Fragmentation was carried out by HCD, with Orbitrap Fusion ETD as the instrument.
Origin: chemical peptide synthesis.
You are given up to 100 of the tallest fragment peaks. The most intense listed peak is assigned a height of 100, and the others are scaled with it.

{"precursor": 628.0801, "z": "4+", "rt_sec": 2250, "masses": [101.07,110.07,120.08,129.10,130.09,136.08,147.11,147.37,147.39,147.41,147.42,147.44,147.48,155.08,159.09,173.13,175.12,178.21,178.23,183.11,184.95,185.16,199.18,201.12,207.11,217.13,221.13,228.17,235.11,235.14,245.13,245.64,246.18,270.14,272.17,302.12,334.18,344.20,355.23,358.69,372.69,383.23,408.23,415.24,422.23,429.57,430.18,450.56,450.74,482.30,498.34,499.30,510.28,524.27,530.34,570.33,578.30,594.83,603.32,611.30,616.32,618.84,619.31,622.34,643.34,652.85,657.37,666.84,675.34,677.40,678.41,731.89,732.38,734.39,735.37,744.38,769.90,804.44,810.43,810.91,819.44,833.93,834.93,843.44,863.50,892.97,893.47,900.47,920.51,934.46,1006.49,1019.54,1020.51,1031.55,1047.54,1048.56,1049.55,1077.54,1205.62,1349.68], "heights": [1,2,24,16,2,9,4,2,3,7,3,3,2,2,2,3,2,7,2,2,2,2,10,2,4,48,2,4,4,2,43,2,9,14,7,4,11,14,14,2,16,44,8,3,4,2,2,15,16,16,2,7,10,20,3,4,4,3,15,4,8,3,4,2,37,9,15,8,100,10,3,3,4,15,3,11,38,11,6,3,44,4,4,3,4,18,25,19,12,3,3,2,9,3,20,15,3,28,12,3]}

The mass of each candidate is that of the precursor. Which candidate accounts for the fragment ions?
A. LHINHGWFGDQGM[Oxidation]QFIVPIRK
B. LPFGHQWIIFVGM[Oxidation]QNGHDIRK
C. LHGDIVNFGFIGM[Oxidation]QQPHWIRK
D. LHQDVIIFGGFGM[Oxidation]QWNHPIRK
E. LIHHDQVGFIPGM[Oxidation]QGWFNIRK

LIHHDQVGFIPGM[Oxidation]QGWFNIRK (E). Matched b and y ion counts: 3 for A, 4 for B, 2 for C, 2 for D and 20 for E.

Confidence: confident
Fragment matches:
- immonium Q, 101.07
- immonium H, 110.07
- immonium F, 120.08
- y1-H2O, 129.10
- y1-NH3, 130.09
- y1, 147.11
- immonium W, 159.09
- a2, 199.18
- int PGM[Oxidation], 302.12
- b6++, 372.69
- int GFIP, 415.24
- b7++, 422.23
- int PGM[Oxidation]Q, 430.18
- y11+++, 450.56
- b8++, 450.74
- b9++, 524.27
- y4, 530.34
- b5, 616.32
- y11-CH4SO++, 643.34
- y11-NH3++, 666.84
- y11++, 675.34
- y5, 677.40
- y12++, 731.89
- y12++ isotope, 732.38
- b6, 744.38
- y14++, 833.93
- b7, 843.44
- y6, 863.50
- b8, 900.47
- y7, 920.51
- a9, 1019.54
- y8-NH3, 1031.55
- b9, 1047.54
- y8, 1048.56
- y11, 1349.68